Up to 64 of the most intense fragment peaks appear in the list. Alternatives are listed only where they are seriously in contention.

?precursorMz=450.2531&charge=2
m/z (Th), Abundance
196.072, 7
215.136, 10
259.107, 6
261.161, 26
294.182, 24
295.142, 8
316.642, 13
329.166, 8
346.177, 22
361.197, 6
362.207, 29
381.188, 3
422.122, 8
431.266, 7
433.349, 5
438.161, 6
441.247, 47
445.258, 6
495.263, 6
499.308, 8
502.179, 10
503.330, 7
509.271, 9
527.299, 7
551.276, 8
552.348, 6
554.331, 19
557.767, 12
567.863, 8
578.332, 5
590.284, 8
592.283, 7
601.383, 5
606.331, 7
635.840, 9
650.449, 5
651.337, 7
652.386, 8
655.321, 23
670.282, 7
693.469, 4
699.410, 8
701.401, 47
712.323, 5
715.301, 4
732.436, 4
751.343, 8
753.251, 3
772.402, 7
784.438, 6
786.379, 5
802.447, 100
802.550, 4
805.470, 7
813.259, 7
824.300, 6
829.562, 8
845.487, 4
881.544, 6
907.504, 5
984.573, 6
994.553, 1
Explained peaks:
802.447	y6
441.247	y3
701.401	y5
362.207	TFL internal
294.182	y2
346.177	b3
554.331	y4
606.331	b5
784.438	y6-18
578.332	a5
Rank 1: PTFLFFK
Conf.: 99%
Alternatives: none
Mods: none
Precursor mass error: -4.0 ppm
Cleavages seen: 5 of 6
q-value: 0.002
From protein: Glutaredoxin-3 (Glrx3, Q9CQM9)
Residues: 88-94
Species: Mus musculus
Measured neutral mass: 898.492 Da

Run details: The analysed material came from Mus musculus. Sample details: treatment: proximity-dependent biotinylation of Lima1 interactors; extract: anti-biotin antibody enrichment of biotinylated peptides. Protein cleavage by trypsin. MS instrument: timsTOF Pro. Multiply charged fragments may be listed at their singly charged m/z, since the data were charge-deconvoluted.